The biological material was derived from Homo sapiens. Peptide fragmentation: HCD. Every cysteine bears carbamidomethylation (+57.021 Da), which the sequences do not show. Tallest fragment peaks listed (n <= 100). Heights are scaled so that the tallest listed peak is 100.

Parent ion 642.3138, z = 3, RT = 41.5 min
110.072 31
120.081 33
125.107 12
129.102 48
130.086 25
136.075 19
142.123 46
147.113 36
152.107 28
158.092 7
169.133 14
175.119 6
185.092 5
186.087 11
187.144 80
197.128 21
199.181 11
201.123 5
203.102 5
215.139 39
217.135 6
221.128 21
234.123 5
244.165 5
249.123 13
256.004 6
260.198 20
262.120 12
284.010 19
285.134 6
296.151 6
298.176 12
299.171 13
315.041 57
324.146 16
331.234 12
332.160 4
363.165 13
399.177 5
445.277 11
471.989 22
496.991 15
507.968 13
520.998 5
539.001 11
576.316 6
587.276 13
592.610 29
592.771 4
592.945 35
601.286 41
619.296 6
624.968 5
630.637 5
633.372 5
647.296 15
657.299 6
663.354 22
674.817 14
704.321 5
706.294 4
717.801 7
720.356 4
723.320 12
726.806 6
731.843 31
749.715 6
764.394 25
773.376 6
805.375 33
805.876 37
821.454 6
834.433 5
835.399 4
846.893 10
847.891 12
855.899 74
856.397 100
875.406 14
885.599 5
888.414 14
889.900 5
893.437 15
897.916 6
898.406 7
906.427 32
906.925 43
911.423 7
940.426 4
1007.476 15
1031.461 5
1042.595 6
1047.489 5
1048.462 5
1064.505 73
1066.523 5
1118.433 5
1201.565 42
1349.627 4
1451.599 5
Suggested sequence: LTTFNFHGNETSMNALK [0.99]
Chemical formula: C84H129N23O27S | Mass error: +2.4 ppm | Share of listed intensity explained: 66% | Bonds covered: 16 of 16
Interpreted peaks: y1+ 147.113 | y2+ 260.198 | y3+ 331.234 | y4+ 445.277 | y5+ 576.316 | y6+ 663.354 | y7+ 764.394 | y8+ 893.437 | y9+ 1007.476 | y10+ 1064.505 | y11+ 1201.565 | y11++ 601.286 | y12++ 674.817 | y13++ 731.843 | y14++ 805.375 | y15++ 855.899 | y16++ 906.427 | b2+ 215.139 | b12+ 1349.627 | b16++ 889.900 | y1-H2O+ 129.102 | y1-NH3+ 130.086 | y10-NH3+ 1047.489 | y11-NH3++ 592.771 | y13-NH3++ 723.320 | y15-H2O++ 846.893 | y16-NH3++ 897.916 | b2-H2O+ 197.128 | b3-H2O+ 298.176 | a2+ 187.144 | internal NA-CO 158.092 | internal TT-H2O 185.092 | internal NA 186.087 | internal TT 203.102 | internal TF-CO 221.128 | internal FN-CO 234.123 | internal TF 249.123 | internal FN 262.120 | internal FH 285.134 | internal NAL 299.171 | internal TFN 363.165 | internal NFH 399.177 | imm. H 110.072 | imm. F 120.081 | y14++ M+1 805.876 | y15++ M+1 856.397 | y16++ M+1 906.925